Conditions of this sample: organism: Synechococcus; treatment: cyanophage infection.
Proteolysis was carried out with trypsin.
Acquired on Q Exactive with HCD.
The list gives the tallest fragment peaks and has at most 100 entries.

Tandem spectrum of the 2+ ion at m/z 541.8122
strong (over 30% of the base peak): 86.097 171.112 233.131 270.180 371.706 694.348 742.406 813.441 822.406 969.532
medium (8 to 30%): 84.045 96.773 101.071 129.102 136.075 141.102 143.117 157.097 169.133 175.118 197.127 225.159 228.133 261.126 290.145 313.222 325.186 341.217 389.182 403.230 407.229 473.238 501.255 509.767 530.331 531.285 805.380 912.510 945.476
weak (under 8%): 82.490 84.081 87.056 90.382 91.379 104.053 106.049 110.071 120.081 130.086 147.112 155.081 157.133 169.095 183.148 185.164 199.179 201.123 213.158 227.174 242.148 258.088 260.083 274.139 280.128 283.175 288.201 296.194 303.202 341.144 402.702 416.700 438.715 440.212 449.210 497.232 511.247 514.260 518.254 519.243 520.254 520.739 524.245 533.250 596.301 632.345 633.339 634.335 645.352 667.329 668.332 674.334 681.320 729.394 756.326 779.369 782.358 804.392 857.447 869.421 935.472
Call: IGVAPDQVGVK
Estimated confidence: 99%
Could also be: nothing close
Mods: none; Chemical formula: C48H83N13O15; Calculated mass: 1081.6132 Da; Precursor mass error: -3.1 ppm; Bond coverage: 8 of 10; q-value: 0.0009; Precursor neutral mass: 1081.610 Da
Peaks accounted for:
  147.11 y1
  303.20 y3
  530.33 y5
  645.35 y6
  742.41 y7
  371.71 y7 2+
  813.44 y8
  407.23 y8 2+
  912.51 y9
  969.53 y10
  171.11 b2
  270.18 b3
  341.22 b4
  129.10 y1-H2O
  130.09 y1-NH3
  143.12 a2
  313.22 a4
  141.10 int(AP-CO)
  157.10 int(GV)
  169.10 int(AP)
  228.13 int(QV)
  325.19 int(GVAP)
  341.14 int(PDQ)
  440.21 int(PDQV)
  497.23 int(PDQVG)
  596.30 int(PDQVGV)
  84.05 Imm-Q-NH3
  84.08 Imm-K-NH3
  86.10 Imm-L/I
  101.07 Imm-Q
Likely interfering peptide: M(ox)LQYQIDR/2 at m/z 541.77, with y1 175.12, b2 261.13, y2 290.15, b3 389.18, y3 403.23, y4 531.29, y5 694.35, y6 822.41